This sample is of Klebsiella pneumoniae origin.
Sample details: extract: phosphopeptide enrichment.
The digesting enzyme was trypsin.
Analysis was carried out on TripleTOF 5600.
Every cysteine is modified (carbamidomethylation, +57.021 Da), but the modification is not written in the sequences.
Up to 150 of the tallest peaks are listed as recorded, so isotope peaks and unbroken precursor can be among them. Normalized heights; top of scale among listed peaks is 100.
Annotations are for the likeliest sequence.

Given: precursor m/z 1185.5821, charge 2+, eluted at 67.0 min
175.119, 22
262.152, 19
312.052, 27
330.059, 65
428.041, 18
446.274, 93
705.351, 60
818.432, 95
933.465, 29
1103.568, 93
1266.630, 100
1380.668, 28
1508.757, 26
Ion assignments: 175.119 -> y1, 262.152 -> y2, 446.274 -> y4, 705.351 -> y7, 818.432 -> y8, 933.465 -> y9, 1103.568 -> y11, 1266.630 -> y12, 1508.757 -> y14
Candidates:
1. LLQDDNYEIYGLDIGSDAISR - 90%
Elemental formula: C103H160N26O38; Monoisotopic mass: 2369.1387 Da; Precursor mass error: +4.6 ppm; From protein: Bifunctional polymyxin resistance protein ArnA (arnA, A6TF98); Protein positions: 335-355; Neutral mass: 2369.150 Da